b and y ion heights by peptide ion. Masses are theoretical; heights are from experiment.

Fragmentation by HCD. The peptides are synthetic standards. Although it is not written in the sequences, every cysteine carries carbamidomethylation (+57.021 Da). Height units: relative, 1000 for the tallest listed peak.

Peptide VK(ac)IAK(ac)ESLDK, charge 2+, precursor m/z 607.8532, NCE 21
147.113: 40 = y1, 262.140: 70 = y2
270.181: 740 = b2, 375.224: 20 = y3
383.265: 230 = b3, 454.302: 30 = b4
462.256: 50 = y4, 558.319: 180 = y9^2
591.298: 70 = y5, 624.408: 40 = b5
753.451: 30 = b6, 761.404: 90 = y6
832.441: 440 = y7, 840.483: 20 = b7
945.525: 1000 = y8, 1068.594: 20 = b9

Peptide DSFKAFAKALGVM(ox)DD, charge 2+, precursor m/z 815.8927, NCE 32
134.045: 50 = y1, 203.066: 150 = b2
249.072: 170 = y2, 350.135: 160 = b3
396.107: 1000 = y3, 478.230: 130 = b4
495.176: 70 = y4, 549.267: 610 = b5
552.197: 130 = y5, 618.343: 80 = b12^2
641.329: 130 = y12^2, 665.281: 220 = y6
696.335: 250 = b6, 736.318: 150 = y7
749.374: 180 = b14^2, 767.372: 240 = b7
864.413: 210 = y8, 895.467: 220 = b8
935.450: 300 = y9, 966.504: 230 = b9
1079.588: 210 = b10, 1082.519: 390 = y10
1136.610: 110 = b11, 1153.556: 510 = y11
1235.678: 280 = b12

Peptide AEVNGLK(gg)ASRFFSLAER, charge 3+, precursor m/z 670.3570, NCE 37
175.119: 450 = y1, 201.087: 680 = b2
304.162: 40 = y2, 375.199: 60 = y3
488.283: 40 = y4, 513.280: 40 = y8^2
556.796: 90 = y9^2, 575.315: 110 = y5
592.315: 450 = y10^2, 713.383: 350 = y11^2
722.383: 90 = y6, 769.926: 210 = y12^2
798.436: 690 = y13^2, 855.458: 1000 = y14^2
869.452: 160 = y7, 904.992: 620 = y15^2

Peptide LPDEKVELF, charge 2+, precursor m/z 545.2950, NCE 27
166.086: 140 = y1, 211.144: 40 = b2
279.170: 70 = y2, 406.213: 80 = b7^2
462.755: 70 = b8^2, 488.753: 1000 = y8^2
635.376: 10 = y5, 682.377: 20 = b6
764.419: 30 = y6, 811.420: 120 = b7
879.446: 130 = y7, 924.504: 60 = b8
976.499: 120 = y8

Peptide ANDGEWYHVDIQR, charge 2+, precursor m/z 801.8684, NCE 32
175.119: 320 = y1, 186.087: 180 = b2
301.114: 110 = b3, 303.178: 170 = y2
358.136: 60 = b4, 384.212: 170 = y6^2
416.262: 610 = y3, 465.743: 90 = y7^2
487.178: 130 = b5, 531.289: 540 = y4
558.783: 160 = y8^2, 623.304: 30 = y9^2
630.357: 530 = y5, 651.815: 210 = y10^2
673.258: 100 = b6, 709.328: 110 = y11^2
766.350: 60 = y12^2, 767.416: 1000 = y6
836.321: 60 = b7, 930.479: 690 = y7
973.380: 90 = b8, 1072.448: 40 = b9
1116.558: 380 = y8, 1187.475: 70 = b10
1245.601: 50 = y9, 1300.559: 20 = b11
1302.623: 70 = y10, 1417.650: 50 = y11
1428.618: 20 = b12

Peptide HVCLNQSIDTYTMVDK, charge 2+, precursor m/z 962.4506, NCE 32
147.113: 210 = y1, 237.135: 1000 = b2
262.140: 440 = y2, 361.208: 250 = y3
397.165: 140 = b3, 492.249: 200 = y4
510.249: 140 = b4, 534.251: 30 = b9^2
584.774: 120 = b10^2, 593.296: 250 = y5
624.292: 170 = b5, 707.830: 60 = y12^2
716.830: 100 = b12^2, 752.351: 160 = b6
756.360: 110 = y6, 839.383: 140 = b7
857.407: 210 = y7, 952.467: 130 = b8
972.434: 170 = y8, 1067.494: 190 = b9
1085.518: 60 = y9, 1168.542: 100 = b10
1172.550: 140 = y10, 1300.609: 40 = y11
1331.605: 80 = b11, 1414.652: 190 = y12
1432.653: 80 = b12, 1563.693: 50 = b13
1662.761: 40 = b14, 1687.767: 260 = y14
1777.788: 20 = b15

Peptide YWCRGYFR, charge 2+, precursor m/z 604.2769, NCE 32
175.119: 1000 = y1, 322.187: 67 = y2
349.690: 83 = y5^2, 350.150: 417 = b2
485.251: 50 = y3, 510.181: 50 = b3
522.745: 250 = y7^2, 542.272: 517 = y4
666.282: 150 = b4, 698.373: 33 = y5
723.303: 50 = b5, 886.366: 333 = b6
1033.435: 400 = b7

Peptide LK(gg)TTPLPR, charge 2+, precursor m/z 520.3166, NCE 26
175.119: 20 = y1, 272.172: 90 = y2
356.229: 220 = b2, 385.256: 10 = y3
457.277: 70 = b3, 463.775: 190 = y7^2
482.309: 220 = y4, 558.325: 40 = b4
583.356: 160 = y5, 655.377: 10 = b5
684.404: 1000 = y6, 768.461: 50 = b6
926.542: 40 = y7

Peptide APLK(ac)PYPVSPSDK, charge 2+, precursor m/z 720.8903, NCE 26
147.113: 20 = y1, 169.097: 50 = b2
262.140: 10 = y2, 282.181: 40 = b3
446.225: 120 = y4, 452.287: 460 = b4
495.251: 10 = y9^2, 533.257: 70 = y5
549.340: 10 = b5, 580.303: 120 = y10^2
636.845: 20 = y11^2, 685.372: 210 = y12^2
712.403: 50 = b6, 729.378: 150 = y7
892.441: 40 = y8, 908.524: 30 = b8
989.494: 1000 = y9, 995.556: 50 = b9
1159.599: 80 = y10, 1272.683: 50 = y11
1294.668: 20 = b12

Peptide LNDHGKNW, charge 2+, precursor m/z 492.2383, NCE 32
205.097: 870 = y1, 228.134: 460 = b2
319.140: 480 = y2, 321.161: 520 = y5^2
343.161: 240 = b3, 378.675: 400 = y6^2
390.193: 280 = b7^2, 435.696: 1000 = y7^2
447.235: 210 = y3, 480.220: 370 = b4
504.257: 640 = y4, 537.242: 430 = b5
641.315: 890 = y5, 665.337: 670 = b6
756.342: 510 = y6, 779.379: 390 = b7
870.385: 460 = y7